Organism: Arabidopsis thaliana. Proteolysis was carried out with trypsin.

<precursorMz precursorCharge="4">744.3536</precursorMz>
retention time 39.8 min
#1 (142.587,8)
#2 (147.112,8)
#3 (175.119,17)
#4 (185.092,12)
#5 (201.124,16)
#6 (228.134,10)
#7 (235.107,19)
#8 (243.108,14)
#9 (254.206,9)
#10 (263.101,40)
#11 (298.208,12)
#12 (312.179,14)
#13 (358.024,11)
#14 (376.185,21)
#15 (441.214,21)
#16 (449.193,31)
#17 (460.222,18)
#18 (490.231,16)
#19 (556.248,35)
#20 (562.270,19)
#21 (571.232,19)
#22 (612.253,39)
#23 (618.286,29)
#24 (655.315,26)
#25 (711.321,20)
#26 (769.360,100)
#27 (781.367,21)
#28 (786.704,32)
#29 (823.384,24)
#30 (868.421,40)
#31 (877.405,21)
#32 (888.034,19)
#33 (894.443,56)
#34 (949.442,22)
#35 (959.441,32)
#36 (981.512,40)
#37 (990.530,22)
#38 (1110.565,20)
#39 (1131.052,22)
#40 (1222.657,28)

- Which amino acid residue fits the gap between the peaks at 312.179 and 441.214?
  Subtraction gives 129.035, which matches the residue mass of glutamate (E) (129.043).

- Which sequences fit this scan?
  FDLNQPSEQEPSDHQIQLVNVDEHR (99%)

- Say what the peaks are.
  y1 175.119 | int PS 185.092 | int LN 228.134 | a2 235.107 | int NQ 243.108 | b2 263.101 | y2 312.179 | b3 376.185 | y3 441.214 | b4 490.231 | y4 556.248 | int PSEQE 571.232 | b5 618.286 | y5 655.315 | y6 769.360 | y7 868.421 | y8 981.512 | y10 1222.657

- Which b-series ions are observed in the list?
  b2, b3, b4 and b5.